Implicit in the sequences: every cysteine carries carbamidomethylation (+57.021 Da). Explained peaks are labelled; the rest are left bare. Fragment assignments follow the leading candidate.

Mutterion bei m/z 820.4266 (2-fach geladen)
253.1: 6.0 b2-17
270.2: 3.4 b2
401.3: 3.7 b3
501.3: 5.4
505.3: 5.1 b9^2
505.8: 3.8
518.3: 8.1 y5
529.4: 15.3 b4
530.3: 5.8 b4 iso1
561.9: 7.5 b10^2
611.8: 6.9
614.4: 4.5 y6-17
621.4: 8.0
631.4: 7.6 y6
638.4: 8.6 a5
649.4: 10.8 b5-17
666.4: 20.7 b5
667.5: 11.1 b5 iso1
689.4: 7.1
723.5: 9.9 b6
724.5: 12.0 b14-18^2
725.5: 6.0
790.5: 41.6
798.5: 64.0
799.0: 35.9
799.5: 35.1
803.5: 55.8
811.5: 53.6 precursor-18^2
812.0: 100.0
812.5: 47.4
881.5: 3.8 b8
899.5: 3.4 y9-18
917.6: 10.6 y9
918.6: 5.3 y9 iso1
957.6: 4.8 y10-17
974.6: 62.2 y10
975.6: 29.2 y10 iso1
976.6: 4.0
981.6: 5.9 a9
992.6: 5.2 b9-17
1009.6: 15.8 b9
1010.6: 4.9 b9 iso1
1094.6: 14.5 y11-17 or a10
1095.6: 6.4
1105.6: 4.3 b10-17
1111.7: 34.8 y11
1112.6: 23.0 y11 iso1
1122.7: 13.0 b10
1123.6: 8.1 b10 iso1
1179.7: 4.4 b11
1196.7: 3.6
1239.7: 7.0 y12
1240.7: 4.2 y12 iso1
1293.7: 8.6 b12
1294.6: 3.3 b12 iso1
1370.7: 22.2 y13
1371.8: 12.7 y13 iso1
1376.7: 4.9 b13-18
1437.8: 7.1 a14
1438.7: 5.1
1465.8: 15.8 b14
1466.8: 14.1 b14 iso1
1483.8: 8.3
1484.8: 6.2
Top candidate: LRMQHGTGQLGNTAR
Reliability: 99%
Molecular formula: C66H114N26O21S; Error: +0.8 ppm; Explained intensity: 55%; Backbone bonds with an ion: 11 of 14; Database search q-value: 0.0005; Precursor neutral mass: 1638.839 Da; Residues whose order the peaks leave open: L1-R2, T7-G8, T13-A14

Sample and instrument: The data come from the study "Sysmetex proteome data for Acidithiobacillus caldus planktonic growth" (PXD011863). Organism of origin: Acidithiobacillus caldus. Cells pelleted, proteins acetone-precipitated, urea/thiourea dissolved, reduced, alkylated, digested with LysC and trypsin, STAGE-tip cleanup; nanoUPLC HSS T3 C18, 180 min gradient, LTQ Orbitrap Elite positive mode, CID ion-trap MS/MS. The sample: material: planktonic cells. The digestion used trypsin. Data were collected on LTQ Orbitrap Elite. Fragment m/z values are accurate only to about 0.5.